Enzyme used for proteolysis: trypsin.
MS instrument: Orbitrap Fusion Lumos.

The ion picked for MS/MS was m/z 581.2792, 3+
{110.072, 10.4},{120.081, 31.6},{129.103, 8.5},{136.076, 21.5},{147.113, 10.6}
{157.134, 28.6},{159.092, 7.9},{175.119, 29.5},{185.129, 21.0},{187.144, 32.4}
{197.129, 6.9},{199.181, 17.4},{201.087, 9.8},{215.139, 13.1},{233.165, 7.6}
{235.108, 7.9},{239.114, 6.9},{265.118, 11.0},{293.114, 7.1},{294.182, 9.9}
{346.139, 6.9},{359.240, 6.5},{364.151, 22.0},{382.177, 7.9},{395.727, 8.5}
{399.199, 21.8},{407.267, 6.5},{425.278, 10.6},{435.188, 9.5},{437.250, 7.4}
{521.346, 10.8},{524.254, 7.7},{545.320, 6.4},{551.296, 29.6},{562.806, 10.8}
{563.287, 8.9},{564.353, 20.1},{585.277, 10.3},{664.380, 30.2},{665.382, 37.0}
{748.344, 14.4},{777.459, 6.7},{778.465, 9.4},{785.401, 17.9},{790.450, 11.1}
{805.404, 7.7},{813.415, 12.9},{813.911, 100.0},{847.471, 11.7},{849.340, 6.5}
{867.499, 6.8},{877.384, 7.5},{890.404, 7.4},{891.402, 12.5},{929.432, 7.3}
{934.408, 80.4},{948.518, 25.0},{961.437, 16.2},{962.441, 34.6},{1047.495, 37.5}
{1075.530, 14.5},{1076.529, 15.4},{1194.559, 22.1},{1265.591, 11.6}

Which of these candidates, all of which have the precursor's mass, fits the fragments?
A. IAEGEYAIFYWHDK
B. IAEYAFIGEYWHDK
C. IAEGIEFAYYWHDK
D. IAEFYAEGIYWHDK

B (IAEYAFIGEYWHDK).

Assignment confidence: high
Peak assignments: imm H (110.072); imm F (120.081); y1-H2O (129.103); imm Y (136.076); y1 (147.113); a2 (157.134); imm W (159.092); b2 (185.129); internal-AEY-H2O (346.139); internal-AEY (364.151); y3-NH3 (382.177); y3 (399.199); internal-AEYA (435.188); y8^2 (524.254); y4 (585.277); y5 (748.344); y6 (877.384); y7 (934.408); y8 (1047.495); y9 (1194.559); y10 (1265.591)
Another precursor seems to contribute: IGGDRFDEAIINYVR [z=3] - y1 (175.119); y3 (437.250); y4 (551.296); y5 (664.380); y6 (777.459); b8 (890.404); b9 (961.437)